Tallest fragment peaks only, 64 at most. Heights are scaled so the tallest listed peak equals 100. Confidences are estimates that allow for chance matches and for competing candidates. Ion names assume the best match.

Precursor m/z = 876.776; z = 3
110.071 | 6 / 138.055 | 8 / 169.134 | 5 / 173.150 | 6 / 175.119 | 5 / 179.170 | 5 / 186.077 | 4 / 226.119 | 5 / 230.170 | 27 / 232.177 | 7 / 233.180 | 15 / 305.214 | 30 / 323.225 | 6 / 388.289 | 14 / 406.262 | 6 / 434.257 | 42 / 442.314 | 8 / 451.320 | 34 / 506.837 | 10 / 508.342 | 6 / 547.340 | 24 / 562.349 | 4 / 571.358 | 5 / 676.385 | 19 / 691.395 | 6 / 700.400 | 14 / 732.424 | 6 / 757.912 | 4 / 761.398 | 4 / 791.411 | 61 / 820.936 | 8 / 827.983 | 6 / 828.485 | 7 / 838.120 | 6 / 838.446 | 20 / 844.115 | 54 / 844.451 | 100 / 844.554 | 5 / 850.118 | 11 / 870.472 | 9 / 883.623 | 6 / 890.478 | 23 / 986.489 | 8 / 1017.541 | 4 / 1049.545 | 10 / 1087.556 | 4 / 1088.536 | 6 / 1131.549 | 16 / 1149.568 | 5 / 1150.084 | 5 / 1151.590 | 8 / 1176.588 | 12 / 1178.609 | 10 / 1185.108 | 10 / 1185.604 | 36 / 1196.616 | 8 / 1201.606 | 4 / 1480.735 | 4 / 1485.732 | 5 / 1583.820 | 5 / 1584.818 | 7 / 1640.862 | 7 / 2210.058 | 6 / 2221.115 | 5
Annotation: intact tag = 305.214; a1 = 406.262; b1 = 434.257; y2^2 = 442.314; y1 = 451.320; y3^2 = 506.837; b2 = 547.340; y4-H2O^2 = 562.349; y4^2 = 571.358; b3 = 676.385; y6-H2O^2 = 691.395; y6^2 = 700.400; y7^2 = 757.912; b4 = 791.411; y9-H3PO4^2 = 820.936; prec-H3PO4^3 = 844.115; prec-H3PO4^3 13C = 844.451; y10-H3PO4^2 = 870.472; y2 = 883.623; b5 = 890.478; b8-H3PO4 = 1131.549; y9-H3PO4 = 1640.862
Candidates:
1) (+304.21)-EIEDVGS(+79.97)DEEEEK(+304.21)K(+304.21) - very strong
Molecular formula: C90[13C]21H182N19[15N]6O44P; Monoisotopic mass: 2627.3037 Da; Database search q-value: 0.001; Residues the ladder does not order: G6-S7

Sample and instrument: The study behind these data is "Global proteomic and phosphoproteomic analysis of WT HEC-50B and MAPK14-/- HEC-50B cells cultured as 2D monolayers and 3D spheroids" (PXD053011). This sample is of Homo sapiens origin. Proteins were digested with trypsin. The fragmentation method was HCD, and the measurements were made on Orbitrap Exploris 480.